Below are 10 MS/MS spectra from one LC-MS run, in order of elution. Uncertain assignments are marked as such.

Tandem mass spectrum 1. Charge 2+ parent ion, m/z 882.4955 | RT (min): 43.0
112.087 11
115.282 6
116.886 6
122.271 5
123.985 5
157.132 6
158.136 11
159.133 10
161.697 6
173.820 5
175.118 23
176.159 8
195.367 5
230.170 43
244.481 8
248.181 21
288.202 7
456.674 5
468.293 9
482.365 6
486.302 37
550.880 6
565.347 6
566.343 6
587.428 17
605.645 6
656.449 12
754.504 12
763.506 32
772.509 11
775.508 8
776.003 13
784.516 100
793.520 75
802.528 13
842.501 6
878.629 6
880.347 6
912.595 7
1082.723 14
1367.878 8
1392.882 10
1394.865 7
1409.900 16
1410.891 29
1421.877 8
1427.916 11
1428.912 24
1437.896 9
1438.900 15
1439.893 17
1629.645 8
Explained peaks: 230.170 -> intact tag; 486.302 -> y4; 175.118 -> y1; 587.428 -> b1; 656.449 -> b2-H3PO4; 112.087 -> R-NH3 immonium; 468.293 -> y4-H2O; 912.595 -> y6-H3PO4; 288.202 -> y2
ID: [+229.1629]-K[+229.1629]S[+79.9663]K[+229.1629]S[+79.9663]PTLR
Assignment confidence: probable, 85%
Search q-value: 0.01
Residues whose order the peaks leave open: S2-S4, P5-T6

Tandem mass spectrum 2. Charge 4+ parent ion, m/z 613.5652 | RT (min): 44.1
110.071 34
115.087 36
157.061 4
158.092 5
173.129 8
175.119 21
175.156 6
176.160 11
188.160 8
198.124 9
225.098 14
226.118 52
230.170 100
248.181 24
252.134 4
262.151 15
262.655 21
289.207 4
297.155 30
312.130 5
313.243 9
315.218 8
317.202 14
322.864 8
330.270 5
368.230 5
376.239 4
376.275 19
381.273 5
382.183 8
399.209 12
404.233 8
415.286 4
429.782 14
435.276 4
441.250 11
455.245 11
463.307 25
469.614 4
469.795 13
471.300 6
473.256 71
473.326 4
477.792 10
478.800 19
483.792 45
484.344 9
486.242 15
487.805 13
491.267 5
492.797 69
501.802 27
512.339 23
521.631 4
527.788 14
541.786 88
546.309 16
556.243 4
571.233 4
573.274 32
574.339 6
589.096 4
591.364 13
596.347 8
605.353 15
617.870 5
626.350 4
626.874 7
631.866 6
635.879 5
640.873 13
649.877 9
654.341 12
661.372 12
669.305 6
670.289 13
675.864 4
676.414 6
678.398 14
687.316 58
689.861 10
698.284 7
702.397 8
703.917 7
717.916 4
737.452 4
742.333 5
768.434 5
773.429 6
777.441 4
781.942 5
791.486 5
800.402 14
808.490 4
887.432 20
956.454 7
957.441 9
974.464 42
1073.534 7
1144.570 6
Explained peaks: 230.170 -> intact tag; 541.786 -> b6^2; 473.256 -> b3-H3PO4; 492.797 -> b6-H3PO4^2; 687.316 -> y6; 226.118 -> internal PQ; 974.464 -> y9; 110.071 -> H immonium; 573.274 -> y5; 297.155 -> internal PQA; 512.339 -> internal PGK[+229.1629]; 175.119 -> y1; 887.432 -> y8; 605.353 -> b8-H3PO4^2; 262.151 -> y2; 486.242 -> y4; 225.098 -> internal SH; 800.402 -> y7; 317.202 -> b1; 640.873 -> b9-H3PO4^2; 670.289 -> y6-NH3; 399.209 -> y3; 654.341 -> b8^2; 689.861 -> b9^2; 957.441 -> y9-NH3; 198.124 -> internal PQ-CO; 382.183 -> y3-NH3; 404.233 -> b2; 1073.534 -> y10; 956.454 -> y9-H2O; 669.305 -> y6-H2O; 1144.570 -> y11; 158.092 -> y1-NH3; 312.130 -> internal SSH; 571.233 -> b3; 376.239 -> a2; 737.452 -> internal PGK[+229.1629]PQ; 415.286 -> internal GK[+229.1629]; 808.490 -> internal PGK[+229.1629]PQA; 289.207 -> a1; 556.243 -> y5-NH3; 777.441 -> b12-H3PO4^2
ID: [+229.1629]-SSS[+79.9663]PGK[+229.1629]PQAVSSLNSSHSR
Assignment confidence: probable, 95%
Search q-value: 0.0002
Residues whose order the peaks leave open: P4-K6, P7-Q8

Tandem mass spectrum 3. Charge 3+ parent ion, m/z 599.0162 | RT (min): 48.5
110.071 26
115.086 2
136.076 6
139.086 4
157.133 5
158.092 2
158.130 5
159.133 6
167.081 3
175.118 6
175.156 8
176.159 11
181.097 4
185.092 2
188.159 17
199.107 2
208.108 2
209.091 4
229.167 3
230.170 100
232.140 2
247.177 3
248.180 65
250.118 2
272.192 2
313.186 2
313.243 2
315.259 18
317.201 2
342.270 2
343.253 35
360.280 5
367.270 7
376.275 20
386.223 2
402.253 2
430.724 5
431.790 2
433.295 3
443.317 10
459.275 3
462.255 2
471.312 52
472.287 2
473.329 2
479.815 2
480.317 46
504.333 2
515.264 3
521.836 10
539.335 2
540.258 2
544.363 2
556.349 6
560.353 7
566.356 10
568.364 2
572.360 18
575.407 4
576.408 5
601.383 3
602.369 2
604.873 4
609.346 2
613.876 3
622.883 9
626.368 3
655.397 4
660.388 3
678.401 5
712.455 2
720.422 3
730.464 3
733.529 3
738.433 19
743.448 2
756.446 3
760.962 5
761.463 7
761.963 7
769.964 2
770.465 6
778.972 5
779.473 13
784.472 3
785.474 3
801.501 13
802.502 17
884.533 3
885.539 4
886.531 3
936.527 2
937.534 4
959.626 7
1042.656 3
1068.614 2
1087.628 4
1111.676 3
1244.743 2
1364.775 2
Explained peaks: 230.170 -> intact tag; 471.312 -> b2; 480.317 -> y4^2; 343.253 -> b1; 376.275 -> y1; 738.433 -> b5-H3PO4; 315.259 -> a1; 521.836 -> y5-H3PO4^2; 443.317 -> a2; 566.356 -> p-H3PO4^3; 367.270 -> y2^2; 959.626 -> y4; 655.397 -> b4; 1042.656 -> y5-H3PO4; 613.876 -> y7-H3PO4^2; 733.529 -> y2; 431.790 -> y3^2; 568.364 -> b3
ID: [+229.1629]-LQPST[+79.9663]PEK[+229.1629]K[+229.1629]
Assignment confidence: secure, 99%
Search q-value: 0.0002
Residues whose order the peaks leave open: none

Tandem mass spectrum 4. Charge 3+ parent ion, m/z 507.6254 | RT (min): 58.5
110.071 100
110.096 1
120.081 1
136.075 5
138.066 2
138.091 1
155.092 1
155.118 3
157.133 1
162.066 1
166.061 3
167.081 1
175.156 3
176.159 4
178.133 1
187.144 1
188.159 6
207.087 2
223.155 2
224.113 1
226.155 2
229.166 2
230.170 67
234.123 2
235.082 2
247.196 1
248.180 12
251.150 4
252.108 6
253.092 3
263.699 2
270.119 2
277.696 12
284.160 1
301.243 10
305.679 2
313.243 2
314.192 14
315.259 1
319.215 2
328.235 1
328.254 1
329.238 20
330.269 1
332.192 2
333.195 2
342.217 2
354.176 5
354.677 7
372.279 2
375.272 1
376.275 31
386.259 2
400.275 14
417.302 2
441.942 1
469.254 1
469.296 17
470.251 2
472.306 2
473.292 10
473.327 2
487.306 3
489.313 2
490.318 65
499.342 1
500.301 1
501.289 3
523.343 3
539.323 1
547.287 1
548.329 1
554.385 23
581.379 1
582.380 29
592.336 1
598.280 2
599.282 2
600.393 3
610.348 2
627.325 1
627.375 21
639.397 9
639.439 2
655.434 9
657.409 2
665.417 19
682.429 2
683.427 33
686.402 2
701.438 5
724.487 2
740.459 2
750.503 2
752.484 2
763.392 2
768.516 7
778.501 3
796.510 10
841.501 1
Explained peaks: 110.071 -> H immonium; 230.170 -> intact tag; 490.318 -> y2; 683.427 -> b5-H3PO4; 376.275 -> y1; 582.380 -> b4-H3PO4; 627.375 -> y3; 329.238 -> b1; 469.296 -> b3-H3PO4; 314.192 -> y3^2; 400.275 -> b2; 301.243 -> a1; 473.292 -> y2-NH3; 796.510 -> b6-H3PO4; 252.108 -> internal HN; 251.150 -> internal LH; 740.459 -> y4; 763.392 -> b5-H2O; 372.279 -> a2; 223.155 -> internal LH-CO; 472.306 -> y2-H2O; 610.348 -> y3-NH3; 305.679 -> y3-NH3^2; 224.113 -> internal HN-CO; 841.501 -> y5
ID: [+229.1629]-VAS[+79.9663]LTLHNK[+229.1629]
Assignment confidence: probable, 85%
Alternative assignments: [+229.1629]-VASLT[+79.9663]LHNK[+229.1629] [outside chance, 15%]
Residues whose order the peaks leave open: S3-L4

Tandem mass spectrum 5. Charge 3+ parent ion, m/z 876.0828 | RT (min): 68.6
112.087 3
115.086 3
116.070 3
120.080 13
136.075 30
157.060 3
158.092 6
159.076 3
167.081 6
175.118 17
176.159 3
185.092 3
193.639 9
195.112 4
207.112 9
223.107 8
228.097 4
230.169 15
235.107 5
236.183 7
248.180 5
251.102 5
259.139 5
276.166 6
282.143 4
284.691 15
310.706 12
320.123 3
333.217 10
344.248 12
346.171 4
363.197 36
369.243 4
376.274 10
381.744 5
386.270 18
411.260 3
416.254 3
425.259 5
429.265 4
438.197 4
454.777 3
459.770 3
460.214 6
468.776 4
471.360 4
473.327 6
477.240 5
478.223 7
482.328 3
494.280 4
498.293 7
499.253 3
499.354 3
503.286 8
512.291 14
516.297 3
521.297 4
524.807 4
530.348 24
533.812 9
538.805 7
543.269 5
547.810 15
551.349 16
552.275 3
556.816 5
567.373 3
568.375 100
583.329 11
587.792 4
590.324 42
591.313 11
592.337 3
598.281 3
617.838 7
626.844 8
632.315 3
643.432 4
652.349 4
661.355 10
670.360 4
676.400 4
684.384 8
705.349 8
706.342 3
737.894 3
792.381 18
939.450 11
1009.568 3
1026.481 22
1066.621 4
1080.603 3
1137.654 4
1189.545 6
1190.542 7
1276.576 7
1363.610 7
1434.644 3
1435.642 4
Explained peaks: 568.375 -> b3-H3PO4; 590.324 -> y5; 363.197 -> y3; 136.075 -> Y immonium; 1026.481 -> y9; 386.270 -> b1; 792.381 -> y7; 175.118 -> y1; 547.810 -> b9-H3PO4^2; 284.691 -> b3-H3PO4^2; 230.169 -> intact tag; 512.291 -> b8-H3PO4^2; 120.080 -> F immonium; 939.450 -> y8; 583.329 -> b10-H3PO4^2; 333.217 -> b4-H3PO4^2; 207.112 -> internal SF-CO; 193.639 -> b1^2; 223.107 -> internal SY-CO; 705.349 -> y6; 626.844 -> b11-H3PO4^2; 1190.542 -> y10+i; 1363.610 -> y12; 1276.576 -> y11; 460.214 -> y4-NH3; 1189.545 -> y10; 167.081 -> internal PS-H2O; 276.166 -> y2; 158.092 -> y1-NH3; 477.240 -> y4; 425.259 -> b6-H3PO4^2; 251.102 -> internal SY; 381.744 -> b5-H3PO4^2; 235.107 -> internal SF; 259.139 -> y2-NH3; 195.112 -> internal PP; 587.792 -> b9-H2O^2; 468.776 -> b7-H3PO4^2; 282.143 -> internal PPS; 670.360 -> b12-H3PO4^2; 471.360 -> a2; 346.171 -> y3-NH3; 1435.642 -> y13+i; 552.275 -> b8-H2O^2; 632.315 -> b10^2; 1434.644 -> y13; 482.328 -> b2-NH3; 185.092 -> internal PS; 159.076 -> internal SA; 112.087 -> R-NH3 immonium; 499.354 -> b2
ID: [+229.1629]-RLS[+79.9663]PPSSSAASSYSFSDLNSTR
Assignment confidence: secure, 99%
Residues whose order the peaks leave open: S3-A9

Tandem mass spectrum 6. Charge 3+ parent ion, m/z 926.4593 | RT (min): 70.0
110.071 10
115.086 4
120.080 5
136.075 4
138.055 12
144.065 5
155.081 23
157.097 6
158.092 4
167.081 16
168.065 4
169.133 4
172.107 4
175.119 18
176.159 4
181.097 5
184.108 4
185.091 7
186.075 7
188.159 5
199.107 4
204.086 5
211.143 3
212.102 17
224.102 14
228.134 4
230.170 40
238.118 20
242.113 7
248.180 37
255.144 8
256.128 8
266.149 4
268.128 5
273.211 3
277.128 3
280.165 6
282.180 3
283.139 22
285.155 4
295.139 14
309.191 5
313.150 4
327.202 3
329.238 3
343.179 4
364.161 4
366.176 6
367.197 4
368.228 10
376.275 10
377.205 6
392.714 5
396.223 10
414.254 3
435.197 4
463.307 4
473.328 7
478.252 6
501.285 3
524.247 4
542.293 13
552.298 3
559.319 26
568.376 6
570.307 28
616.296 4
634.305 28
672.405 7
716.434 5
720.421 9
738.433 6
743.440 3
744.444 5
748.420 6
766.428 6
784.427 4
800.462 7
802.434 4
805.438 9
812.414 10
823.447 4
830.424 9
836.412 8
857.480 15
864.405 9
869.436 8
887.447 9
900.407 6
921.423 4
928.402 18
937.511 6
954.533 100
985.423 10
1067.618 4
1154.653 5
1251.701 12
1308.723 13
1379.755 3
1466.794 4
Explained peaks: 954.533 -> y10; 230.170 -> intact tag; 634.305 -> b4-H3PO4; 559.319 -> y5; 283.139 -> internal PGGA; 238.118 -> internal PGT-H2O; 175.119 -> y1; 928.402 -> b6; 212.102 -> internal GPG; 857.480 -> y9; 224.102 -> internal GPS-H2O; 1308.723 -> y14; 542.293 -> y5-NH3; 1251.701 -> y13; 396.223 -> internal PGGAL; 985.423 -> b7; 830.424 -> b6-H3PO4; 864.405 -> b6-CH4SO; 887.447 -> b7-H3PO4; 256.128 -> internal PGT; 242.113 -> internal GPS; 800.462 -> y8; 672.405 -> y6; 478.252 -> b2; 280.165 -> y5^2; 900.407 -> a6; 377.205 -> b1; 937.511 -> y10-NH3; 1154.653 -> y12; 1466.794 -> y16; 313.150 -> internal GPGT; 158.092 -> y1-NH3; 921.423 -> b7-CH4SO; 172.107 -> y3-H2O^2; 1067.618 -> y11; 414.254 -> b2-CH4SO; 1379.755 -> y15; 282.180 -> internal ALP; 743.440 -> y7; 501.285 -> b3-CH4SO
ID: [+229.1629]-M[+15.9949]TSS[+79.9663]PVGPGTASAGPSLPGGALPTSVR
Assignment confidence: favoured, 75%
Alternative assignments: [+229.1629]-M[+15.9949]TS[+79.9663]SPVGPGTASAGPSLPGGALPTSVR [outside chance, 25%]

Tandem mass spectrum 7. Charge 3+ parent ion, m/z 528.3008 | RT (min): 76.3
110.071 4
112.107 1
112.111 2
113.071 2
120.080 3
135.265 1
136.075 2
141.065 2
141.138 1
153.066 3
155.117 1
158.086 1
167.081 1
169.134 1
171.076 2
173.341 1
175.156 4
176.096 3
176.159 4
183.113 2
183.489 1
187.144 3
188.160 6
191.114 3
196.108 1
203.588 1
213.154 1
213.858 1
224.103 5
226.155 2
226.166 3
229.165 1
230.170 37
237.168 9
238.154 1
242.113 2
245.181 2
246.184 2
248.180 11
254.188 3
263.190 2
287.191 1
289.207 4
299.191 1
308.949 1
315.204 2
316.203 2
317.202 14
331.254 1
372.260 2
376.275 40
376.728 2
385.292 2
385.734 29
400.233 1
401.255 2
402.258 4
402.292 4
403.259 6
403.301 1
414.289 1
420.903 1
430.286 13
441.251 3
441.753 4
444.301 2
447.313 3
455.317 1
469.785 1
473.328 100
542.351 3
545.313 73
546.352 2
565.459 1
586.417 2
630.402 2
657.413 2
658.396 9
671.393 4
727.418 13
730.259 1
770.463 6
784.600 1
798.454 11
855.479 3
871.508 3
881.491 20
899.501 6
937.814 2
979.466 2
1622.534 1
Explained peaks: 473.328 -> y2; 545.313 -> b3; 376.275 -> y1; 230.170 -> intact tag; 317.202 -> b1; 430.286 -> b2; 727.418 -> b5-H3PO4; 798.454 -> b6-H3PO4; 658.396 -> b4; 237.168 -> y2^2; 899.501 -> b7-H3PO4; 289.207 -> a1; 402.292 -> a2; 586.417 -> y3; 630.402 -> a4; 979.466 -> b7-H2O; 455.317 -> y2-H2O
ID: [+229.1629]-SIDIS[+79.9663]ATIPK[+229.1629]
Assignment confidence: probable, 95%
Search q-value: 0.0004
Residues whose order the peaks leave open: S5-T7

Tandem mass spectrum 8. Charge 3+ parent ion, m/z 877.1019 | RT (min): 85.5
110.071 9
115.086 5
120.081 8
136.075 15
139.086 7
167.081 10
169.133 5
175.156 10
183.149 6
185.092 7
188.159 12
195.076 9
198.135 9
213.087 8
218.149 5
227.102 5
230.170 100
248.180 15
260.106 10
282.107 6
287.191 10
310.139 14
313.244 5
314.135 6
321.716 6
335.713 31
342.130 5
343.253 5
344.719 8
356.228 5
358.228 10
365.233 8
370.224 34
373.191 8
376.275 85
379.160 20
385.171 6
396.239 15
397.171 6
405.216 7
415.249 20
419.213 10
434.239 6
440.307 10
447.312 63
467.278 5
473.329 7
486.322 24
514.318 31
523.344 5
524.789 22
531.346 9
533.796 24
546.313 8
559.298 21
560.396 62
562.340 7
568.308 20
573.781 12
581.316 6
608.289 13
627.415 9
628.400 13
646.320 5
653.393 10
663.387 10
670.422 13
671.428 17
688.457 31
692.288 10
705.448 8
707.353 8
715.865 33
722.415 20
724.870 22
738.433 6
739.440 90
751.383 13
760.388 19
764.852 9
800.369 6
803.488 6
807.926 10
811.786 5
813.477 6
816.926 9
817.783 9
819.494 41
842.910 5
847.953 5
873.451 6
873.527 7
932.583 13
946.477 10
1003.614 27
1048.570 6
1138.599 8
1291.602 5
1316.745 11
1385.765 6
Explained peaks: 230.170 -> intact tag; 739.440 -> b6-H3PO4; 376.275 -> y1; 447.312 -> y2; 560.396 -> y3; 819.494 -> y5; 370.224 -> b6-H3PO4^2; 688.457 -> y4; 335.713 -> b5^2; 514.318 -> b4; 1003.614 -> y7; 486.322 -> a4; 524.789 -> b9-H3PO4^2; 415.249 -> b3; 671.428 -> y4-NH3; 310.139 -> internal PPD; 670.422 -> b5; 608.289 -> b10-H3PO4^2; 932.583 -> y6; 573.781 -> b9^2; 1316.745 -> y10; 419.213 -> b6^2; 260.106 -> internal MQ; 653.393 -> b5-NH3; 358.228 -> b2; 287.191 -> b1; 764.852 -> b13-H3PO4^2; 213.087 -> internal PD; 373.191 -> internal LMQ; 185.092 -> internal PD-CO; 800.369 -> b14-H3PO4^2; 1048.570 -> b9-H3PO4; 1385.765 -> y11-H3PO4; 314.135 -> internal PTD; 385.171 -> internal PTDA; 467.278 -> b8-H3PO4^2; 847.953 -> y14-H3PO4^2
ID: [+229.1629]-GAGVRS[+79.9663]PPDS[+79.9663]PTDALMQLAK[+229.1629]
Assignment confidence: secure, 98%
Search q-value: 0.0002
Residues whose order the peaks leave open: P7-D9, P11-D13

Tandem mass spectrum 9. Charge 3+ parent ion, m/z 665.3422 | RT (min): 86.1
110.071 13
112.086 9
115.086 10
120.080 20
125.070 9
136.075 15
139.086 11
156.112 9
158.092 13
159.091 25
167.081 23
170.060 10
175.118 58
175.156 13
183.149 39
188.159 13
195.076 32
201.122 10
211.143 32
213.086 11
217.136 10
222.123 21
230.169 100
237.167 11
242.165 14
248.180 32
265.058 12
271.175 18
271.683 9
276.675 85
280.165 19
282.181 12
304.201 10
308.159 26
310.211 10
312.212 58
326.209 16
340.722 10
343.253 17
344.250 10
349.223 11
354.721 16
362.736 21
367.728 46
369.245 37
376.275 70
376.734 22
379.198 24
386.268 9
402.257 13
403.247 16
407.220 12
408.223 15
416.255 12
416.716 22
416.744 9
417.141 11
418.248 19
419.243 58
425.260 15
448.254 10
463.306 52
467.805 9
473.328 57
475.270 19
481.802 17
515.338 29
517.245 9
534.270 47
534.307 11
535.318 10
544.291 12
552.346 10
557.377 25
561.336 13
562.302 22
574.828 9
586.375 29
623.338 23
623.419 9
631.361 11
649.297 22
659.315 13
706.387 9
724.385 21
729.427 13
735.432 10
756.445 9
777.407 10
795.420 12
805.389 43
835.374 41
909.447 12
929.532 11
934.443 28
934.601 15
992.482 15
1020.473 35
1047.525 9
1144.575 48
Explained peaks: 230.169 -> intact tag; 276.675 -> b3-H3PO4^2; 175.118 -> y1; 419.243 -> y3; 1144.575 -> y9; 534.270 -> y4; 835.374 -> y6; 934.443 -> y7; 159.091 -> W immonium; 649.297 -> y5; 376.734 -> b5-H3PO4^2; 416.716 -> b5-H2O^2; 271.175 -> y2-NH3; 481.802 -> b7-H3PO4^2; 326.209 -> b4-H3PO4^2; 425.260 -> b6-H3PO4^2; 242.165 -> b2^2; 158.092 -> y1-NH3; 417.141 -> internal WDD; 552.346 -> b3-H3PO4; 310.211 -> internal PLV; 1047.525 -> y8; 517.245 -> y4-NH3; 386.268 -> b1; 112.086 -> R-NH3 immonium
ID: [+229.1629]-RPS[+79.9663]VTPLVWDDMLR
Assignment confidence: probable, 95%
Alternative assignments: [+229.1629]-RPSVT[+79.9663]PLVWDDMLR [outside chance, 5%]
Residues whose order the peaks leave open: S3-T5, M12-L13

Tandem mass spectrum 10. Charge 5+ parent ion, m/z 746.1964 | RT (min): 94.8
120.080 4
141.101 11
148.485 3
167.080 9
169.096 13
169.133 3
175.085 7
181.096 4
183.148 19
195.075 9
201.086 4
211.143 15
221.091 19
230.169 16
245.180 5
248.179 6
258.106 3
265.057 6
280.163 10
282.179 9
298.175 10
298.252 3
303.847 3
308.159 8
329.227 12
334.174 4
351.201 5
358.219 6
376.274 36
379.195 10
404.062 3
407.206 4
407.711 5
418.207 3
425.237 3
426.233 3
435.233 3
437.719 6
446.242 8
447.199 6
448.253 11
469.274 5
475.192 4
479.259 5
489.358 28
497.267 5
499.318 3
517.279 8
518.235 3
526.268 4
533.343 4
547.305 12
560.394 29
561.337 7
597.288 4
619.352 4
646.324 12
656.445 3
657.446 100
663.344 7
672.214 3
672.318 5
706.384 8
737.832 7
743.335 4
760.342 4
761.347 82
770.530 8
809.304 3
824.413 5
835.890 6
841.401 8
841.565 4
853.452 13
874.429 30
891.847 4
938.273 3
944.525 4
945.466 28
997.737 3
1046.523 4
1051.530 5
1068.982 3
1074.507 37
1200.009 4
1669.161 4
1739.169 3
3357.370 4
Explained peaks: 657.446 -> y4; 761.347 -> b5; 1074.507 -> b8; 376.274 -> y1; 874.429 -> b6; 560.394 -> y3; 945.466 -> b7; 489.358 -> y2; 183.148 -> internal PL-CO; 230.169 -> intact tag; 211.143 -> internal PL; 169.096 -> internal AP; 646.324 -> b4; 329.227 -> y4^2; 141.101 -> internal AP-CO; 298.175 -> internal PLS; 280.163 -> internal PLS-H2O; 282.179 -> internal APL; 517.279 -> b3; 446.242 -> b2; 770.530 -> y5; 265.057 -> internal PS[+79.9663]; 245.180 -> y2^2; 497.267 -> internal PLSQA; 743.335 -> b5-H2O; 841.565 -> y6; 475.192 -> internal PS[+79.9663]PL; 201.086 -> internal EA; 426.233 -> internal PLSQ
ID: [+229.1629]-SEAEDLAEPLSSTEGVAPLSQAPS[+79.9663]PLAIPAIK[+229.1629]
Assignment confidence: outside chance, 25%
Alternative assignments: [+229.1629]-SEAEDLAEPLS[+79.9663]STEGVAPLSQAPSPLAIPAIK[+229.1629] [outside chance, 20%]; [+229.1629]-SEAEDLAEPLSS[+79.9663]TEGVAPLSQAPSPLAIPAIK[+229.1629] [outside chance, 20%]; [+229.1629]-SEAEDLAEPLSST[+79.9663]EGVAPLSQAPSPLAIPAIK[+229.1629] [outside chance, 15%]

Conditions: Sample source (organism): Homo sapiens. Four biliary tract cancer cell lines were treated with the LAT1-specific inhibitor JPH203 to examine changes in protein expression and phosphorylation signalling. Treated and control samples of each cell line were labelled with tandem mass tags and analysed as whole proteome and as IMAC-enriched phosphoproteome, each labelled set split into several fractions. The sample: strain: KKU-213; material: biliary tract cancer cells; extract: IMAC phosphopeptide enrichment. The proteins had been digested by trypsin. The instrument in this experiment was Q Exactive.